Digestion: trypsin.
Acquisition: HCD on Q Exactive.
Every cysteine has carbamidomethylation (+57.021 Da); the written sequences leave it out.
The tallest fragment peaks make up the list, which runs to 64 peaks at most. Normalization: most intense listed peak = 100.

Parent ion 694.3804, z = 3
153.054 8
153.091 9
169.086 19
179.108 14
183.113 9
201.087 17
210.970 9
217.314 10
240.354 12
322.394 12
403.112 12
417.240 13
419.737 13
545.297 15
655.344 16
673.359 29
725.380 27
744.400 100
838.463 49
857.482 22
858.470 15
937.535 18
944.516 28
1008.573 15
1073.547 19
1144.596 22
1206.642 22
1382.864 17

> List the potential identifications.
KPEIDAALVAESIAQQLER [99%]

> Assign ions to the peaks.
| m/z | ion |
|---|---|
| 744.400 | y6+ |
| 838.463 | b8+ |
| 673.359 | y5+ |
| 944.516 | y8+ |
| 725.380 | b7+ |
| 1206.642 | b12-H2O+ |
| 1144.596 | y10+ |
| 857.482 | y7+ |
| 1073.547 | y9+ |
| 937.535 | b9+ |
| 201.087 | int. AE |
| 655.344 | y5-H2O+ |
| 1008.573 | b10+ |
| 545.297 | y4+ |
| 417.240 | y3+ |
| 419.737 | b8++ |

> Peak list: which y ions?
y3, y4, y5, y6, y7, y8, y9 and y10.